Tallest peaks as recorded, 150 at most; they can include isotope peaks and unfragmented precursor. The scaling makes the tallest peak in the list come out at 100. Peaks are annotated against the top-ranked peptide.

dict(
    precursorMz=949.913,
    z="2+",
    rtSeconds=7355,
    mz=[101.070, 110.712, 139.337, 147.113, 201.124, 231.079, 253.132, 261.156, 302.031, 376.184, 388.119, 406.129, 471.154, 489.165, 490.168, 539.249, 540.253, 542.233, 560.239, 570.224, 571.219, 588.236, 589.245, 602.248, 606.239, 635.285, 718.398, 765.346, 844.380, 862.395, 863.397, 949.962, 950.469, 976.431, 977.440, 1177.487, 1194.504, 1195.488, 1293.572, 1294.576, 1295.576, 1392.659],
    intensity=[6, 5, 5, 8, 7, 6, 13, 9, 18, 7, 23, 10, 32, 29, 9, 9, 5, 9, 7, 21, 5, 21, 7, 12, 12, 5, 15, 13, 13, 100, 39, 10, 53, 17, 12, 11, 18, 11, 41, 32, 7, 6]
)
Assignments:
147.113,y1
261.156,y3
376.184,y4
539.249,y5
765.346,y7
862.395,y8
976.431,y9
1194.504,y10
1293.572,y11
1392.659,y12
406.129,b3
606.239,b5
844.380,y8-H2O
1177.487,y10-NH3
388.119,b3-H2O
489.165,b4-H2O
588.236,b5-H2O
201.124,internal-TV
602.248,internal-PPEYD
490.168,b4-H2O iso1
540.253,y5 iso1
589.245,b5-H2O iso1
863.397,y8 iso1
977.440,y9 iso1
1294.576,y11 iso1
1295.576,y11 iso2
Candidates: {"EEM[Oxidation]TVVW[Dioxidation]NPPEYDGGK": "90%"}
Mods: oxidation on M3 and dioxidation on W7 | Elemental formula: C82H119N19O31S | Calculated monoisotopic mass: 1897.8040 Da | Backbone bonds with an ion: 11 of 15 | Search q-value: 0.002 | Species: Homo sapiens | Observed mass: 1897.811 Da | Order not shown by the fragments: E1-M3, P10-E11

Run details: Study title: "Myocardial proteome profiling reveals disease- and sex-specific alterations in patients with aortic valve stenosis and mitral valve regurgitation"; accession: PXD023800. Sample source (organism): Homo sapiens. The protease used was trypsin. Fragmentation by HCD.